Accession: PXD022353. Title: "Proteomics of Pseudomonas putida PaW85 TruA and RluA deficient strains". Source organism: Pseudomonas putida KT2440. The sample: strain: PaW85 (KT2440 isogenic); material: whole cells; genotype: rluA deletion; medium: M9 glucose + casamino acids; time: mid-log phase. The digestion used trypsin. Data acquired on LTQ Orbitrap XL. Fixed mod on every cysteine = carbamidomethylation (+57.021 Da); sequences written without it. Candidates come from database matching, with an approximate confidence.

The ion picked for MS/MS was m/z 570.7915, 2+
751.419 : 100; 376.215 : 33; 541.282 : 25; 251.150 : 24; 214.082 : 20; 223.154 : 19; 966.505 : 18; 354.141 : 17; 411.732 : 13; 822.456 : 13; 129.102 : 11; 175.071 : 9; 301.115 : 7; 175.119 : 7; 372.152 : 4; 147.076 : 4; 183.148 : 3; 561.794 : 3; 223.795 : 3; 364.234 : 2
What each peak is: y1 (175.119) | y4 (541.282) | y6 (751.419) | y6++ (376.215) | y7 (822.456) | y7++ (411.732) | y9 (966.505) | b2 (175.071) | b3-H2O (214.082) | b4-H2O (301.115) | b5-H2O (372.152) | a2 (147.076) | int(IH-CO) (223.154) | int(IH) (251.150)
Likeliest peptide: SSGSAPIHQTR, 0.99
Formula: C46H77N17O17
Monoisotopic mass: 1139.5683 Da
Matched intensity: 88%
Bond coverage: 5 of 10
From protein: Tim44-like domain-containing protein (PP_5353, Q88C30)
Location: 31-41
Measured neutral mass: 1139.568 Da
Order not shown by the fragments: G3-S4, P6-I7, H8-T10